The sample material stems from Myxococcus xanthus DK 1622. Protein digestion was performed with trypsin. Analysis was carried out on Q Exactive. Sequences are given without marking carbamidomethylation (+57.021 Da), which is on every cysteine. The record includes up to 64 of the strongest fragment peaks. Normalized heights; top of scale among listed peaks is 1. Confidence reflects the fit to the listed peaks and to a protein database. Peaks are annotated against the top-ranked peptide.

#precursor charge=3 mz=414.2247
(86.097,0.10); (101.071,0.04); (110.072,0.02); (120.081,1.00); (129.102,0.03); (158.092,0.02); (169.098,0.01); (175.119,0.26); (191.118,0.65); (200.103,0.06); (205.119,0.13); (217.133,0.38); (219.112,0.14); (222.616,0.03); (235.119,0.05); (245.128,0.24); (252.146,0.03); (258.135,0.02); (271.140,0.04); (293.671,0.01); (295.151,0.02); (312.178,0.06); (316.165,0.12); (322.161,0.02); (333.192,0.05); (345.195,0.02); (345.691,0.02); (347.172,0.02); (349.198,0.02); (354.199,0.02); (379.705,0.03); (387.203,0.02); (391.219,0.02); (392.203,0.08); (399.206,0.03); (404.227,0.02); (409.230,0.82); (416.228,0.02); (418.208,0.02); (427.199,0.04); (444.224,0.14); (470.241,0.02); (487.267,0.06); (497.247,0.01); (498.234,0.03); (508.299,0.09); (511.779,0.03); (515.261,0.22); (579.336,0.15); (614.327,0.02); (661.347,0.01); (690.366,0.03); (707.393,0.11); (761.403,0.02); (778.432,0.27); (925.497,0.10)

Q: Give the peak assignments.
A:
175.119 → y1 +R
312.178 → y2 +H
409.230 → y3 +P
205.119 → y3++
508.299 → y4 +V
579.336 → y5 +A
707.393 → y6 +Q
354.199 → y6++
778.432 → y7 +A
925.497 → y8 +F
511.779 → y9++ +P
219.112 → b2 +AF
316.165 → b3 +P
158.092 → y1-NH3
295.151 → y2-NH3
391.219 → y3-H2O
392.203 → y3-NH3
690.366 → y6-NH3
345.691 → y6-NH3++
761.403 → y7-NH3
191.118 → a2
200.103 → int AQ
217.133 → int FP-CO
235.119 → int PH
245.128 → int FP
271.140 → int AQA
347.172 → int FAQ
418.208 → int FAQA
444.224 → int PFAQ
515.261 → int PFAQA
614.327 → int PFAQAV
101.071 → imm(Q)
110.072 → imm(H)
120.081 → imm(F)

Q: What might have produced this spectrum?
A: AFPFAQAVPHR (99%)